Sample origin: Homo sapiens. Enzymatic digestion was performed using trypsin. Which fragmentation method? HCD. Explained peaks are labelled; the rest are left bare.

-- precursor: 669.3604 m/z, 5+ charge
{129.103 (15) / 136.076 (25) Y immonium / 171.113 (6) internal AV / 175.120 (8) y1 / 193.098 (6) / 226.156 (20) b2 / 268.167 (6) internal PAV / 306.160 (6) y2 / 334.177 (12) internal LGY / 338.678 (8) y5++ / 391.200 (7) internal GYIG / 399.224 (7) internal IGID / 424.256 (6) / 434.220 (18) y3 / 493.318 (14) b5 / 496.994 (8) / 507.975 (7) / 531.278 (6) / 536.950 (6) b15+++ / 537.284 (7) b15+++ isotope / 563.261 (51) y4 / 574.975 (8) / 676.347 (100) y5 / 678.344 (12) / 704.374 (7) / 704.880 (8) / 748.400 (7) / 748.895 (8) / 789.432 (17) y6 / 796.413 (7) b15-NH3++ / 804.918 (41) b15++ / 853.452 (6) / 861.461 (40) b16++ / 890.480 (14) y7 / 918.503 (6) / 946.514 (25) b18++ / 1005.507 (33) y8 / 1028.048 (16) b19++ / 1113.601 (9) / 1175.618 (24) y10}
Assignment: PKPAVPM[Oxidation]KPMSINSNLLGYIGIDTIIEQMR, probability 50%; else PKPAVPMKPM[Oxidation]SINSNLLGYIGIDTIIEQMR, probability 50%
Neutral mass: 3341.766 Da